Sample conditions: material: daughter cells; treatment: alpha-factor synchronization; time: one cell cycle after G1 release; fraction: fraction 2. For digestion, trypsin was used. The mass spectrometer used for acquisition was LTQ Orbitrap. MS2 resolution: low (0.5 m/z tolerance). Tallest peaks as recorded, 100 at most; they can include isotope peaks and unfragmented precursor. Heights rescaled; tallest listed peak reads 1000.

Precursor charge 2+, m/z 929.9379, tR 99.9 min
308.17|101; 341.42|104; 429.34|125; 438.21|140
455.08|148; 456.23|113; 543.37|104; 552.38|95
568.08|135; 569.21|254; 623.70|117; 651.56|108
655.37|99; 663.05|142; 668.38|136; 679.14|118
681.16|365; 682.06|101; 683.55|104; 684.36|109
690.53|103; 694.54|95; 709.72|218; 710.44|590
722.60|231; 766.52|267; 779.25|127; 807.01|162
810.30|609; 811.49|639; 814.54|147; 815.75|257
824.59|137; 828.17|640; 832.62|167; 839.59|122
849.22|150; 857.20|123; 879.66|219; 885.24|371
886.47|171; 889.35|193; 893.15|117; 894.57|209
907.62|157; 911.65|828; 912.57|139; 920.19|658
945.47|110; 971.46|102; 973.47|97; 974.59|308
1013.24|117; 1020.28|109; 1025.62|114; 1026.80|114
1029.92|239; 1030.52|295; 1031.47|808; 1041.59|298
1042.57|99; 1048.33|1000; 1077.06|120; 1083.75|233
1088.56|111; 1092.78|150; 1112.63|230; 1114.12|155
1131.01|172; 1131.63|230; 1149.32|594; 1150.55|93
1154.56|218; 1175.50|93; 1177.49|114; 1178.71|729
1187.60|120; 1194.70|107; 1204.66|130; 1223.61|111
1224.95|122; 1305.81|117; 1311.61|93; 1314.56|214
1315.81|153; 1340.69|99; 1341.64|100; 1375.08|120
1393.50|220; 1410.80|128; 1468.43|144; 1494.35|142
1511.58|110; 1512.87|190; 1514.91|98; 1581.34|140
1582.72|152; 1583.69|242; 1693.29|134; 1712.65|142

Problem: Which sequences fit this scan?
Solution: DIC[+57.0215]EYFGYTPFLAEK[+6.0201] - very strong, 99%

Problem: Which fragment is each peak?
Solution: {"710.44": "y6", "811.49": "y7", "974.59": "y8", "1031.47": "y9", "1178.71": "y10", "1341.64": "y11", "681.16": "b5", "828.17": "b6", "885.24": "b7", "1048.33": "b8", "1149.32": "b9", "1393.50": "b11", "810.30": "b6-H2O", "682.06": "b5 isotope"}

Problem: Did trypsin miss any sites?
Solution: The peptide contains none.

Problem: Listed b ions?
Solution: b5, b6, b7, b8, b9 and b11.

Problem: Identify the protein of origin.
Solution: 25S rRNA (cytosine(2870)-C(5))-methyltransferase (NOP2, P40991), residues 234 to 248.